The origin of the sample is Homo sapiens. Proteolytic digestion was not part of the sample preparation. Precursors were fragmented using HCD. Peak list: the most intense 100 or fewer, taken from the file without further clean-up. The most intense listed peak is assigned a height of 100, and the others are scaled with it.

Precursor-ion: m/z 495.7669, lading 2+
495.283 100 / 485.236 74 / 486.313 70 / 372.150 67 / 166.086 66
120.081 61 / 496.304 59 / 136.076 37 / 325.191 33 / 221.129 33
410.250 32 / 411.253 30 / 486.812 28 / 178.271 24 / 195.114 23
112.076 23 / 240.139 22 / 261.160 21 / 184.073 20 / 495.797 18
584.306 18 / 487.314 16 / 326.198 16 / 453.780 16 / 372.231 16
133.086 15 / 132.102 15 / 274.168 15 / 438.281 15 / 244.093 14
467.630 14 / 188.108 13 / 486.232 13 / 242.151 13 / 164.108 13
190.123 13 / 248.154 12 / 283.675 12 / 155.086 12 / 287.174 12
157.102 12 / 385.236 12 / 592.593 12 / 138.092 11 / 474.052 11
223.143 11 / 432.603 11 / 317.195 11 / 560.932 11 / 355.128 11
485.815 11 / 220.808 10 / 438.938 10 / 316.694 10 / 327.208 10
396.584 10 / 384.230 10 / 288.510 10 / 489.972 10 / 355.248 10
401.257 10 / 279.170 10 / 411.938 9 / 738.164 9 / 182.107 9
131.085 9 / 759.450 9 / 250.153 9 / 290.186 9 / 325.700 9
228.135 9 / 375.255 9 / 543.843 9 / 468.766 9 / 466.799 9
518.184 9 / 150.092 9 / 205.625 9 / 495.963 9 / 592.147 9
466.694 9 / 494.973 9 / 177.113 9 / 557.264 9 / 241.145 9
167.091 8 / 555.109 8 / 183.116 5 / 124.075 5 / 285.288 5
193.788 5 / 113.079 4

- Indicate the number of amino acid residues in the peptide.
  Number of residues: 8.

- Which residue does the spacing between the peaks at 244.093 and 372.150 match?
  A residue mass of 128.059, that of glutamine (Q), matches the observed gap of 128.057.

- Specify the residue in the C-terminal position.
  Phenylalanine, i.e. F.

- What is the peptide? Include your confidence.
  NEQIVQIF
Reliability: 0.99
Lower-ranked matches: none

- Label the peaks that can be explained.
  166.086 -> y(1) +F, 279.170 -> y(2) +I, 244.093 -> b(2) +NE, 372.150 -> b(3) +Q, 485.236 -> b(4) +I, 584.306 -> b(5) +V, 261.160 -> y(2)-H2O, 355.128 -> b(3)-NH3, 120.081 -> F immonium, 167.091 -> y(1) M+1